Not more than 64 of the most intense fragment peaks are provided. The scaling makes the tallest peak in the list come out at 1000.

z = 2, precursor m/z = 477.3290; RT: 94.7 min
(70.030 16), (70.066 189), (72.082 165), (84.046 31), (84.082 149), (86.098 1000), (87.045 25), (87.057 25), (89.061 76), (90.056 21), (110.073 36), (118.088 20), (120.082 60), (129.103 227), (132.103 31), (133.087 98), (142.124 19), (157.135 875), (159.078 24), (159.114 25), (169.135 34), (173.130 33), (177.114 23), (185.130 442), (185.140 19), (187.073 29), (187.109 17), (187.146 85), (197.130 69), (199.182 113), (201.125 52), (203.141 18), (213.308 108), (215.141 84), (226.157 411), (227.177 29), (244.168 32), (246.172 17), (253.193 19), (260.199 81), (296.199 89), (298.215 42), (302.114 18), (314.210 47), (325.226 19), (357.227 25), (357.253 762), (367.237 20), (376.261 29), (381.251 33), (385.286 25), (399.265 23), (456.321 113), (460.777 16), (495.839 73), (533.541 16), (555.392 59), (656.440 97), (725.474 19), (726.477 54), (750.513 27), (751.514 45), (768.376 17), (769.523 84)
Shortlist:
1. AILTVVPKI [99%]
Monoisotopic mass: 952.6321 Da; Mass error: +11.9 ppm; Matched intensity: 80%; Backbone bonds with an ion: 7 of 8; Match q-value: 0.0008; Precursor neutral mass: 952.643 Da; Stretches of unproven order: A1-I2
Fragment annotation: 70.066 [immonium P], 72.082 [immonium V], 84.082 [immonium K-NH3], 86.098 [immonium L/I], 132.103 [y1], 157.135 [a2], 169.135 [internal VP-CO], 173.130 [internal TV-CO], 185.130 [b2], 187.146 [internal LT-CO], 197.130 [internal VP], 199.182 [internal IL-CO], 201.125 [internal TV], 215.141 [internal LT], 226.157 [internal PK], 227.177 [internal IL], 260.199 [y2], 296.199 [internal VVP], 298.215 [b3], 314.210 [internal LTV], 325.226 [internal VPK], 357.253 [y3], 376.261 [y7-H2O++], 381.251 [b4-H2O], 399.265 [b4], 456.321 [y4], 555.392 [y5], 656.440 [y6], 751.514 [y7-H2O], 769.523 [y7]

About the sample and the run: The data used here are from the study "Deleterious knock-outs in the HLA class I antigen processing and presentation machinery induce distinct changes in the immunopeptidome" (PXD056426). Sample: Homo sapiens. Sample details: strain: HAP1; material: cultured cells; extract: HLA class I immunopeptides (W6/32 immunoprecipitation). Enzyme field: none; sample not digested. These are HCD spectra acquired on Q Exactive HF.